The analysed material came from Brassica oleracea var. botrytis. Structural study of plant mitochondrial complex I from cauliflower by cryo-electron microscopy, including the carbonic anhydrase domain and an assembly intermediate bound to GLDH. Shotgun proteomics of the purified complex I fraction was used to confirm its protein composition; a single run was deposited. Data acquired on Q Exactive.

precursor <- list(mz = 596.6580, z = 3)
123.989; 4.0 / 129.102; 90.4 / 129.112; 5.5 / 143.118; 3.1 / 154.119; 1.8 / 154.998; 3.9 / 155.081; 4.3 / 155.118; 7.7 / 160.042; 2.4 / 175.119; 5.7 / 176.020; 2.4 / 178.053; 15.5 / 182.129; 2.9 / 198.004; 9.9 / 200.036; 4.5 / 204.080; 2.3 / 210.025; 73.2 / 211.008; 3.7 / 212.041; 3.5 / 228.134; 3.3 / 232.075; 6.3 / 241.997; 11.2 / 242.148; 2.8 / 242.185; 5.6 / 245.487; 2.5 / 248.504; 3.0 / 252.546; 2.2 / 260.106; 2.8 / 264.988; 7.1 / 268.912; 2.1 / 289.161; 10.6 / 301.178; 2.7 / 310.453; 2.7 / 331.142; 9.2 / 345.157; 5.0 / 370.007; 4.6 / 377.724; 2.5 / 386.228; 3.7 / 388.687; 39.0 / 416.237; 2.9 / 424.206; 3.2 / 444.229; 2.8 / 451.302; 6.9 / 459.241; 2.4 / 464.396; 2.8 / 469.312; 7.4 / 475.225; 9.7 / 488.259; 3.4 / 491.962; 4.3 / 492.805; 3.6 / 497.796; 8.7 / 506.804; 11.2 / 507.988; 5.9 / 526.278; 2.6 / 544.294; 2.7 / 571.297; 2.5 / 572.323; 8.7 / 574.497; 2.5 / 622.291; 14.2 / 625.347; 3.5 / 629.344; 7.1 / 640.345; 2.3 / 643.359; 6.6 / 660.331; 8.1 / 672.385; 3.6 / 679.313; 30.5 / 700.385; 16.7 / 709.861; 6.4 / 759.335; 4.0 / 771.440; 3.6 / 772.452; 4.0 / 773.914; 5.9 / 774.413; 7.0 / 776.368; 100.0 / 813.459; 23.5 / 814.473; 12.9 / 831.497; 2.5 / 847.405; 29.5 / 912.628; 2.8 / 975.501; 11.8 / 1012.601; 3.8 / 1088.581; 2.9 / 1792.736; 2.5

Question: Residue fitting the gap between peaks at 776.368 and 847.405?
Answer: The step is 71.037; alanine (A) has residue mass 71.037 and matches it.

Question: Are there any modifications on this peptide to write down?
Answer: Yes, the peptide is modified: carbamidomethylation on C6.

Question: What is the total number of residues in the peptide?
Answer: It contains 17 residues.

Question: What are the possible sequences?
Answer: AGIKVC[Carbamidomethyl]AIKAPGFGENR
P(correct): 0.99

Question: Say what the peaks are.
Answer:
y1: 175.119
y2: 289.161
y4: 475.225
y5: 622.291
y6: 679.313
y7: 776.368
y7(2+): 388.687
y8: 847.405
y8(2+): 424.206
y9: 975.501
y9(2+): 488.259
y10: 1088.581
y12(2+): 660.331
y13(2+): 709.861
y14(2+): 773.914
b3: 242.148
b5: 469.312
b6: 629.344
b7: 700.385
b8: 813.459
b10: 1012.601
b10(2+): 506.804
y7-NH3: 759.335
b5-H2O: 451.302
b10-H2O(2+): 497.796
a7: 672.385
int(PG): 155.081
int(C[Carbamidomethyl]A-CO): 204.080
int(C[Carbamidomethyl]A): 232.075
int(IK): 242.185
int(VC[Carbamidomethyl]): 260.106
int(VC[Carbamidomethyl]A): 331.142
int(C[Carbamidomethyl]AI): 345.157
int(VC[Carbamidomethyl]AI): 444.229
int(KVC[Carbamidomethyl]A): 459.241
R immonium: 129.112
y14(2+) M+1: 774.413
b8 M+1: 814.473

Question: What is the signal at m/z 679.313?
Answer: mz=679.313; ion=y6; description=the last 6 residues (GFGENR), charge 1+

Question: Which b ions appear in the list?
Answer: b3, b5, b6, b7, b8 and b10.

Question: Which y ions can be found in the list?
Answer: y1, y2, y4, y5, y6, y7, y8, y9, y10, y12, y13 and y14.

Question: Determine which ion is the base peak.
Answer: The m/z 776.368 peak is y7, meaning the last 7 residues (PGFGENR), charge 1+.